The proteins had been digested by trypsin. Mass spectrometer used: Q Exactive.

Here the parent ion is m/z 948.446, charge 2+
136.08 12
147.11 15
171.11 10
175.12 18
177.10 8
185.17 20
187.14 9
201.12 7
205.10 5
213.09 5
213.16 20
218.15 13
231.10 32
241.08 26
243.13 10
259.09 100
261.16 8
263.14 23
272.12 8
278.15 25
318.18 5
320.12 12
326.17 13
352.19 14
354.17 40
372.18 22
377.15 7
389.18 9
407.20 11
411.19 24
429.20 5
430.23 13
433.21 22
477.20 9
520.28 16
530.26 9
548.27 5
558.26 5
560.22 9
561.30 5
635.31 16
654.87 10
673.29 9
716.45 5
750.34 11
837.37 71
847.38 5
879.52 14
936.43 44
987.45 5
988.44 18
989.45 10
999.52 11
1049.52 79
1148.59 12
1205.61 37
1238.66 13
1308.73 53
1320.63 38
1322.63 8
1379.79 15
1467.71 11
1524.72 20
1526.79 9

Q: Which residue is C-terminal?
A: It is lysine (K).

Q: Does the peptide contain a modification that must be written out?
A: No, there is none to report.

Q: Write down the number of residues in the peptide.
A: 17 residues in total.

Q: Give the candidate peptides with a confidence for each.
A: EELGFDGVLVSDDLEMK, fairly high

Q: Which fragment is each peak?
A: 259.09 (b2+) | 1049.52 (y9+) | 837.37 (y7+) | 936.43 (y8+) | 354.17 (b3-H2O+) | 1320.63 (y12+) | 1205.61 (y11+) | 231.10 (a2+) | 241.08 (b2-H2O+) | 278.15 (y2+) | 411.19 (b4-H2O+) | 433.21 (LGFD internal) | 372.18 (b3+) | 213.16 (VL internal) | 1524.72 (y14+) | 185.17 (VL-CO internal) | 635.31 (y5+) | 520.28 (y4+) | 147.11 (y1+) | 320.12 (GFD internal) | 1148.59 (y10+) | 750.34 (y6+) | 407.20 (y3+) | 1467.71 (y13+) | 171.11 (LG internal) | 243.13 (EL internal) | 389.18 (y3-H2O+) | 177.10 (GF-CO internal) | 272.12 (DGV internal) | 377.15 (GFDG internal) | 429.20 (b4+) | 318.18 (LGF internal) | 205.10 (GF internal) | 558.26 (b5-H2O+) | 847.38 (b8+)

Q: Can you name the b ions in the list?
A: b2, b3, b4 and b8.

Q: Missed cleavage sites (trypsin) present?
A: There are none.